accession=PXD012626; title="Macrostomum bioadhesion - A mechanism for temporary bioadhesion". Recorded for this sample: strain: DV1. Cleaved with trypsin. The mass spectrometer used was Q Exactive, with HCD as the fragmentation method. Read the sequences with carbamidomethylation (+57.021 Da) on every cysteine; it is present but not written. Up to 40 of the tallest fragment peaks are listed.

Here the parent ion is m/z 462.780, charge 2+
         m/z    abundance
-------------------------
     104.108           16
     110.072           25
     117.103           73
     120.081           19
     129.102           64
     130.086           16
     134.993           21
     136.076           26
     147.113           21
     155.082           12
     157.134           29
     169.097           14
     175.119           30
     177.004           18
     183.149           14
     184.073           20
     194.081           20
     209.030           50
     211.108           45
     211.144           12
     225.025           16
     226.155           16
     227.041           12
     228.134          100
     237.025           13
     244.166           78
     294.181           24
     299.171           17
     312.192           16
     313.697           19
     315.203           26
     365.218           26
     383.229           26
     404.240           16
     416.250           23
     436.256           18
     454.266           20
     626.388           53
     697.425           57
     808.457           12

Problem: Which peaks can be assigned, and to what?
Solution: 147.113 -> y1 +K; 244.166 -> y2 +P; 315.203 -> y3 +A; 416.250 -> y4 +T; 626.388 -> y6 +PL; 313.697 -> y6++; 697.425 -> y7 +A; 228.134 -> b2 +VQ; 299.171 -> b3 +A; 129.102 -> y1-H2O; 130.086 -> y1-NH3; 226.155 -> y2-H2O; 808.457 -> y8-NH3; 404.240 -> y8-H2O++; 211.108 -> b2-NH3; 454.266 -> p-NH3++; 169.097 -> AP internal; 183.149 -> PL-CO internal; 211.144 -> PL internal; 294.181 -> PLT-H2O internal; 312.192 -> PLT internal; 383.229 -> APLT internal

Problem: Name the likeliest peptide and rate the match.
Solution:
1) VQAPLTAPK, 99%

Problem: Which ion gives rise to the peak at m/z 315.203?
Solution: Peak m/z 315.203 -> y3: the last 3 residues (APK), charge 1+.

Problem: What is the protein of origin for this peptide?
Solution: non-specific serine/threonine protein kinase (BOX15_Mlig034205g3, A0A267EX76), residues 2730 to 2738; number of other genes with the same peptide: 4.

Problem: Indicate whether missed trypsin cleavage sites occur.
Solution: Count: 0.